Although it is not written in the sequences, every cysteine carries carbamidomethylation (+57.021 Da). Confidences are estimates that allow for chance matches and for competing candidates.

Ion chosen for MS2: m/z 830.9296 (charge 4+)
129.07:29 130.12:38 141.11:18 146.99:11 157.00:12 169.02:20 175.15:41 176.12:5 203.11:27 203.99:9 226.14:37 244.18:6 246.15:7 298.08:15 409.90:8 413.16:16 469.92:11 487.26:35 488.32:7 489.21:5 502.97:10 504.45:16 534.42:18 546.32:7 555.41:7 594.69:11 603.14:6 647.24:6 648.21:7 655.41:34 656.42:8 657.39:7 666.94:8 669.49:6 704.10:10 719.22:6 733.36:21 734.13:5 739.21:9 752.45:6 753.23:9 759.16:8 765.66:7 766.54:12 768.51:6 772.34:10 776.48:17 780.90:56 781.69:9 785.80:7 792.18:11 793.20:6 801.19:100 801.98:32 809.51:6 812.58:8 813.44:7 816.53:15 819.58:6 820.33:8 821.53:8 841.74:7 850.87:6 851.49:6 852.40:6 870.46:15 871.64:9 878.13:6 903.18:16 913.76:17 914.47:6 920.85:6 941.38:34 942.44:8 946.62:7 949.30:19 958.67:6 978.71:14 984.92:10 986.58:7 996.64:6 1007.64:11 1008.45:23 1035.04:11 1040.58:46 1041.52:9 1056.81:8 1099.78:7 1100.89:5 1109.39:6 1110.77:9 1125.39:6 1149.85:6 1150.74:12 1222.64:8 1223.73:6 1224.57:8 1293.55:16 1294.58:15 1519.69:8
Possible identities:
#1 TTPAEN(+0.98)GVNHTTSLAPKPPSQALHSQPAPGSVK (confidence 85%)
#2 TTPAENGVN(+0.98)HTTSLAPKPPSQALHSQPAPGSVK (confidence 10%)
The doubt is over which residue is modified.
Formula: C143H230N42O49
Precursor error: +2.9 ppm
Matched intensity: 42%
Neutral mass: 3319.689 Da
Annotation (top candidate): 146.99 [y1 +K], 246.15 [y2 +V], 487.26 [y5 +PGS], 244.18 [y5^2], 655.41 [y7 +PA], 870.46 [y9 +SQ], 1007.64 [y10 +H], 504.45 [y10^2], 752.45 [y15^2], 801.19 [y16^2 +P], 534.42 [y16^3], 913.76 [y18^2 +PK], 1099.78 [y22^2], 903.18 [y27^3], 941.38 [y28^3 +N(+0.98)], 203.11 [b2 +TT], 1224.57 [b12], 772.34 [b23^3], 129.07 [y1-H2O], 130.12 [y1-NH3], 753.23 [b8-H2O], 1293.55 [b13-H2O], 1056.81 [b21-H2O^2], 175.15 [a2], 704.10 [y14^2 or b14-H2O^2], 949.30 [y19^2 or b19-H2O^2], 488.32 [y5 M+1], 871.64 [y9 M+1]

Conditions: Derived from Sus scrofa domesticus. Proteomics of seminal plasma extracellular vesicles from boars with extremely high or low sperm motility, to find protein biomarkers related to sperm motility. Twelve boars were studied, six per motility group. Conditions of this sample: strain: Yorkshire; material: seminal plasma extracellular vesicles; extract: ultracentrifugation-isolated vesicles, urea lysis, FASP trypsin digest. Proteolysis: trypsin. Measured on Orbitrap Fusion (HCD). Fragment m/z values are accurate only to about 0.5.